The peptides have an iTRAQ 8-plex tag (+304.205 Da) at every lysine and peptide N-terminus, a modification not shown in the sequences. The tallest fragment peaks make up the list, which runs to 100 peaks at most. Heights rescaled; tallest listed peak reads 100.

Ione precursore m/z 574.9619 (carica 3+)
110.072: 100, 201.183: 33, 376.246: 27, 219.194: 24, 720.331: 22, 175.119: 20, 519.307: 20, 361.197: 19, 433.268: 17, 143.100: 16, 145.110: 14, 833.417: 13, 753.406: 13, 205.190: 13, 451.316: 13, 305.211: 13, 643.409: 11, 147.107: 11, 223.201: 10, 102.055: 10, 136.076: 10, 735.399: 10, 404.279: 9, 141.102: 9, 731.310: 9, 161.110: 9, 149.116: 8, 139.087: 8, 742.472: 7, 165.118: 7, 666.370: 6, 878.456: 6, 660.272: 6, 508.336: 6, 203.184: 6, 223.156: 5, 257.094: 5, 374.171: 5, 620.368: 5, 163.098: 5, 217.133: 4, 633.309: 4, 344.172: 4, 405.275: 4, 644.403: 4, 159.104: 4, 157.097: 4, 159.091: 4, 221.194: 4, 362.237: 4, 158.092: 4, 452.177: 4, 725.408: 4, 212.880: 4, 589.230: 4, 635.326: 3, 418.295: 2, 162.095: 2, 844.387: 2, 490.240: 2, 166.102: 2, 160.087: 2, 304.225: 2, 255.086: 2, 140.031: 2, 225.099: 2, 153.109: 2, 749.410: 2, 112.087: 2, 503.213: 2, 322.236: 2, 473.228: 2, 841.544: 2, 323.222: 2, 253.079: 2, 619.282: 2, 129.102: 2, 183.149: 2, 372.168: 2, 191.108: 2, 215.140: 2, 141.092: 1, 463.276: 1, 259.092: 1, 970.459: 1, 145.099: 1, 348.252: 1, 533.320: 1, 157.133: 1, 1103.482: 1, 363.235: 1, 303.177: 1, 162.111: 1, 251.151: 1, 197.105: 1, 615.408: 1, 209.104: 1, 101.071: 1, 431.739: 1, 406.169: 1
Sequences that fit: {"VDFSHITEEWR": 0.99}
Molecular formula: C71[13C]7H115N20[15N]O23
Calculated mass: 1721.8680 Da
Precursor mass error: -2.4 ppm
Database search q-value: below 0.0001
Source protein: Synaptotagmin (A0A3Q1FCZ5)
Residues: 246-256
Measured neutral mass: 1721.864 Da
Order not shown by the fragments: none
Fragment matches: 175.119 [y1+] | 361.197 [y2+] | 490.240 [y3+] | 619.282 [y4+] | 720.331 [y5+] | 833.417 [y6+] | 970.459 [y7+] | 404.279 [b1+] | 519.307 [b2+] | 666.370 [b3+] | 753.406 [b4+] | 158.092 [y1-NH3+] | 344.172 [y2-NH3+] | 735.399 [b4-H2O+] | 725.408 [a4+] | 372.168 [int(FSH)] | 102.055 [imm E] | 110.072 [imm H] | 112.087 [imm R-NH3] | 159.091 [imm W] | 305.211 [tag ion]

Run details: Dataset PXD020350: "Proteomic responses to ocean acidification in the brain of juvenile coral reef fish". Taxon: Acanthochromis polyacanthus. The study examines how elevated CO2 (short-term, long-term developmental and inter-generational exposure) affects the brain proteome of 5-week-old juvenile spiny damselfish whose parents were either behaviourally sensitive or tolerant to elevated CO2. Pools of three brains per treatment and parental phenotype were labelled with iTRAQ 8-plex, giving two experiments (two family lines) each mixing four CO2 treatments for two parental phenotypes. Experimental condition: material: whole brain; time: juvenile, 5 weeks old; extract: protein, tryptic peptides, SCX fractionated; mixed channels: control and elevated CO2 (short-term, long-term, inter-generational) for sensitive and tolerant parental phenotypes. Protein digestion was performed with trypsin. Recorded on Q Exactive HF.